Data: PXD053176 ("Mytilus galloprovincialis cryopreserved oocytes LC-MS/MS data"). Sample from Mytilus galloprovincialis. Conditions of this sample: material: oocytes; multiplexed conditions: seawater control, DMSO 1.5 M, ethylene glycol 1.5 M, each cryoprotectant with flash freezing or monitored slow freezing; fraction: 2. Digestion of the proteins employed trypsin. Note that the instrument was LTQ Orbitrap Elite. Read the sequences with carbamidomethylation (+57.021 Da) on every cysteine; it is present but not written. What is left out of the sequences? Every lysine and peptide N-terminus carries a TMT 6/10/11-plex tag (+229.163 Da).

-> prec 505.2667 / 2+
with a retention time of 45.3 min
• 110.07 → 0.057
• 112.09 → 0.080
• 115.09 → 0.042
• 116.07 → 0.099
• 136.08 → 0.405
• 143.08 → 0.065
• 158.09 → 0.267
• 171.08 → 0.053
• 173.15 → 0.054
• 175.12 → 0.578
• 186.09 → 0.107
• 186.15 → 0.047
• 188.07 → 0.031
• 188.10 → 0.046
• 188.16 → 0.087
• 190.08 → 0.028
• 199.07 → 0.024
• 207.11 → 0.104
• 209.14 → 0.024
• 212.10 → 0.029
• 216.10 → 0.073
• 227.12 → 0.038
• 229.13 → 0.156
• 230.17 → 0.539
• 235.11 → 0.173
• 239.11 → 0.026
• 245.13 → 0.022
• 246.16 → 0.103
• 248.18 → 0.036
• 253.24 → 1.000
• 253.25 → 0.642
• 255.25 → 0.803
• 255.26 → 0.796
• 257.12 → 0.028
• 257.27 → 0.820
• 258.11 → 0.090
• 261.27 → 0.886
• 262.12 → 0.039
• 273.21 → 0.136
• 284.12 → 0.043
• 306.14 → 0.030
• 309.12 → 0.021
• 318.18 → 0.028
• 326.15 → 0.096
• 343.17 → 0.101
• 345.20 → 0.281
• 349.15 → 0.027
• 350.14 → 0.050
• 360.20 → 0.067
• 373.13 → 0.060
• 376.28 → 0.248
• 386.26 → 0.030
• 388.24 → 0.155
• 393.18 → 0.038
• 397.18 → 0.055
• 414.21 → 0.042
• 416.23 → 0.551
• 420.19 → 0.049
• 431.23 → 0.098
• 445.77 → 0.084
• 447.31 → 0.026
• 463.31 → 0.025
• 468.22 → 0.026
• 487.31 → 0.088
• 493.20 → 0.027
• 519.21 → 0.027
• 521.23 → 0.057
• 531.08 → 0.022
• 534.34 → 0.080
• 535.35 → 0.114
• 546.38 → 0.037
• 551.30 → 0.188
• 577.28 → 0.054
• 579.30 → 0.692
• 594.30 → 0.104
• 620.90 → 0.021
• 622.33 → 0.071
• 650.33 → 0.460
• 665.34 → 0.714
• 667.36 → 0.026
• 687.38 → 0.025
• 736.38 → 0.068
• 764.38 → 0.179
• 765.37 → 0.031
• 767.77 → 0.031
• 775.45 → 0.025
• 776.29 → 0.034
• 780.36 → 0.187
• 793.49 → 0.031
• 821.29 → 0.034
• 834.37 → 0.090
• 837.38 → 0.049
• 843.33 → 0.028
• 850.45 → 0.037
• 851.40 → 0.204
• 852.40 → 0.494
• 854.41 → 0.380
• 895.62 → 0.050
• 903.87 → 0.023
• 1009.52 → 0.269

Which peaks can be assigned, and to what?
175.12  y1 +R
246.16  y2 +A
360.20  y3 +N
431.23  y4 +A
594.30  y5 +Y
665.34  y6 +A
345.20  b1 +D
416.23  b2 +A
579.30  b3 +Y
650.33  b4 +A
764.38  b5 +N
158.09  y1-17
229.13  y2-17
343.17  y3-17
414.21  y4-17
577.28  y5-17
388.24  a2
551.30  a3
736.38  a5
1009.52  precursor
257.12  internal ANA
306.14  internal AYA
349.15  internal YAN
420.19  internal AYAN
112.09  immonium R-17
136.08  immonium Y
230.17  whole tag

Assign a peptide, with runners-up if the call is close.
{"DAYANAR": 0.99}

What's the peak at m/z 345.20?
m/z 345.20 is identified as b1, representing the first residue (D), charge 1+.

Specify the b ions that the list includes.
b1, b2, b3, b4 and b5.